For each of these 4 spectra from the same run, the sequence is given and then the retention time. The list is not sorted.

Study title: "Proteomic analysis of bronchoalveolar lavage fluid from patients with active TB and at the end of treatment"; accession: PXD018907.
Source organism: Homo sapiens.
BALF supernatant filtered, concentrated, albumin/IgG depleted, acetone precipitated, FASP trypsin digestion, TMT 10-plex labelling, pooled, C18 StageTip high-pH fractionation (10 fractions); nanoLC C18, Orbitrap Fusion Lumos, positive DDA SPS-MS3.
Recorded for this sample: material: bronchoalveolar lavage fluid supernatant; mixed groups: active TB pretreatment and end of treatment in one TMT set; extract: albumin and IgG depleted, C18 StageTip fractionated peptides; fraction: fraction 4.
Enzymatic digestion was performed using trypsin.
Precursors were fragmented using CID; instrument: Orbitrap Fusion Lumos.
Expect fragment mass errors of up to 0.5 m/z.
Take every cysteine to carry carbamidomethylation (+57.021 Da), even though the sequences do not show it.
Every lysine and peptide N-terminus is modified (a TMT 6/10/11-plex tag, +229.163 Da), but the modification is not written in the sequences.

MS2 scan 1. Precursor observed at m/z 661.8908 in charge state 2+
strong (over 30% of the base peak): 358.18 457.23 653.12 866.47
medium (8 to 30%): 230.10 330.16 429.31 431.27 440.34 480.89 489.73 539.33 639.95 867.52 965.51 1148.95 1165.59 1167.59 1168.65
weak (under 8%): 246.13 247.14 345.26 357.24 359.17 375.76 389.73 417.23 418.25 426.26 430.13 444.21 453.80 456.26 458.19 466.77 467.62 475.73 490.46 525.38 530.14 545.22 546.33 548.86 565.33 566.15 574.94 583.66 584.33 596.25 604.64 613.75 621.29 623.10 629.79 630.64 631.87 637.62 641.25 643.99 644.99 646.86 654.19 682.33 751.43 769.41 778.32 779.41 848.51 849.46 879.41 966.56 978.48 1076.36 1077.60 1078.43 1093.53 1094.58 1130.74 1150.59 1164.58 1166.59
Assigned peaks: y_2+ +AR (246.13) | y_5+ +TVV (545.22) | y_6+ +H (682.33) | y_7+ +S (769.41) | y_8+ +P (866.47) | y_9+ +V (965.51) | b_1+ +Q (358.18) | b_2+ +V (457.23) | b_4+ +PS (641.25) | b_5+ +H (778.32) | b_6+ +T (879.41) | b_7+ +V (978.48) | b_7++ (489.73) | b_8+ +V (1077.60) | b_8++ (539.33) | b_6-H2O++ (431.27) | b_7-H2O++ (480.89) | a_1+ (330.16) | a_2+ (429.31) | b_6++ or b_2-NH3+ (440.34) | precursor-H2O++ (653.12) | b_1+ 13C (359.17) | b_2+ 13C (458.19) | y_5+ 13C (546.33) | b_5+ 13C (779.41) | y_8+ 13C (867.52) | y_9+ 13C (966.56) | b_8+ 13C (1078.43)
Ranking:
1. QVPSHTVVAR - 99%
Elution time: 32.3 minutes

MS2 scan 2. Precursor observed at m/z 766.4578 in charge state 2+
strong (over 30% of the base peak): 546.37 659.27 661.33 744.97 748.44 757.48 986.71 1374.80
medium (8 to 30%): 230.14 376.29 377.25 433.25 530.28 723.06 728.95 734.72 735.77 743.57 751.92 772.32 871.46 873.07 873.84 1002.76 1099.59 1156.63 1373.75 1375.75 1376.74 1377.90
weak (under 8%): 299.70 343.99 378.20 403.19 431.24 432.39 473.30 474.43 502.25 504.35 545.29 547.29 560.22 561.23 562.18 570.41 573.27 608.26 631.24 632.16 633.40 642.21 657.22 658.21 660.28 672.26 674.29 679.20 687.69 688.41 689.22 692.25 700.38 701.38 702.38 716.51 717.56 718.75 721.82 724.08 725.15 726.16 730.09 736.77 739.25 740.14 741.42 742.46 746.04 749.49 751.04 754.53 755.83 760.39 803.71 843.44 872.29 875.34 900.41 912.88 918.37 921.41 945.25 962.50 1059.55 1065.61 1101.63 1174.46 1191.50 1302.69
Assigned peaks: y_1+ +K (376.29) | y_2+ +G (433.25) | y_3+ +I (546.37) | y_4+ +D (661.33) | y_5+ +V (760.39) | y_7+ +EL (1002.76) | y_8+ +V (1101.63) | b_3+ +GGS (431.24) | b_4+ +V (530.28) | b_5+ +E (659.27) | b_6+ +L (772.32) | b_7+ +V (871.46) | b_8+ +D (986.71) | b_9+ +I (1099.59) | b_10+ +G (1156.63) | y_5-H2O+ (742.46) | a_3+ (403.19) | a_4+ (502.25) | precursor-H2O++ (757.48) | y_3+ 13C (547.29) | b_5+ 13C (660.28) | b_7+ 13C (872.29)
Ranking:
1. GGSVELVDIGK - 99%
Elution time: 73.1 minutes

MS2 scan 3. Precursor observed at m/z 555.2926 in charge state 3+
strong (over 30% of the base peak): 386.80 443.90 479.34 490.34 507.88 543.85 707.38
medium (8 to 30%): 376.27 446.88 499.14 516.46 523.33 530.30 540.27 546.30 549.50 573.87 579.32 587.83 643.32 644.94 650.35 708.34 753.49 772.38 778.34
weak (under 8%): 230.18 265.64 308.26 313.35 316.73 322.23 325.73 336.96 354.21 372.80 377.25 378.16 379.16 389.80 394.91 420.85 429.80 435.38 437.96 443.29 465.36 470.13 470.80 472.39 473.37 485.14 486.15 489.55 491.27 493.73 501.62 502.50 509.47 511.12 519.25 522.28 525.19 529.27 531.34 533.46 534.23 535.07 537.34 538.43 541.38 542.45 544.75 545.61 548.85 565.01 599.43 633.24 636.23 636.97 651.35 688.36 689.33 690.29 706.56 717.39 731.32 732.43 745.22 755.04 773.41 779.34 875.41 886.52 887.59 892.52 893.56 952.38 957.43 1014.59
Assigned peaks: y_1+ +K (376.27) | y_2+ +N (490.34) | y_3+ +C (650.35) | y_4+ +G (707.38) | y_5+ +A (778.34) | y_5++ (389.80) | y_6+ +N (892.52) | y_6++ (446.88) | b_2+ +YH (530.30) | b_3+ +L (643.32) | b_4+ +E (772.38) | b_4++ (386.80) | b_5+ +N (886.52) | b_5++ (443.90) | b_6+ +A (957.43) | b_6++ (479.34) | b_7+ +G (1014.59) | b_7++ (507.88) | b_8++ +C (587.83) | b_9++ +N (644.94) | precursor-H2O+++ (549.50) | y_1+ 13C (377.25) | y_2+ 13C (491.27) | b_2+ 13C (531.34) | y_3+ 13C (651.35) | y_4+ 13C (708.34) | b_4+ 13C (773.41) | y_5+ 13C (779.34) | b_5+ 13C (887.59) | y_6+ 13C (893.56)
Ranking:
1. YHLENAGCNK - 99%
Elution time: 40.7 minutes

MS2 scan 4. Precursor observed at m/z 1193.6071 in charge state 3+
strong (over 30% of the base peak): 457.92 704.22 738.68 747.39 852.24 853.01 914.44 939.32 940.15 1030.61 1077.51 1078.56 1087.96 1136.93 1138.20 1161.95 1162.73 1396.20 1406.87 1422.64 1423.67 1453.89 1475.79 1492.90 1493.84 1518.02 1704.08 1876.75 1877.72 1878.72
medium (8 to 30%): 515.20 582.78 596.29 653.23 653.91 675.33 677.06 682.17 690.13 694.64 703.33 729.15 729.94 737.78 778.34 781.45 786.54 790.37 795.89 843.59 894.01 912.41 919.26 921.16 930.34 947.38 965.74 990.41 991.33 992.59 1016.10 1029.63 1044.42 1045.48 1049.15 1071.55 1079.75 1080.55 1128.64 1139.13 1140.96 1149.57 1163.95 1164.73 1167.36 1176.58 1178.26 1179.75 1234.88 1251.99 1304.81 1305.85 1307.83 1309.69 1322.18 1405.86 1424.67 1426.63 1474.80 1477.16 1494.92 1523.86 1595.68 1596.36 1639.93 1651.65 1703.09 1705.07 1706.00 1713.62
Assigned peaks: y_6+ (675.33) | y_7+ +D (790.37) | y_8+ +E (919.26) | y_9+ +A (990.41) | y_10+ +S (1077.51) | y_13+ +DET (1422.64) | y_17+ (1876.75) | y_17++ (939.32) | y_19++ +PL (1044.42) | y_20++ +S (1087.96) | y_21++ +T (1138.20) | b_4+ (914.44) | b_4++ (457.92) | b_6++ +NY (596.29) | b_7+ +L (1304.81) | b_7++ (653.23) | b_8+ +T (1405.86) | b_9+ +S (1492.90) | b_9++ (747.39) | b_11++ +PL (852.24) | b_14++ +PEE (1029.63) | b_16++ +VD (1136.93) | b_18++ +ET (1251.99) | b_25++ (1595.68) | b_9-H2O+ (1474.80) | b_11+ or b_27++ (1703.09) | b_7+ 13C (1305.85)
Ranking:
1. KVLDNYLTSPLPEEVDETSAEDEGVSQR - 99%
Elution time: 84.4 minutes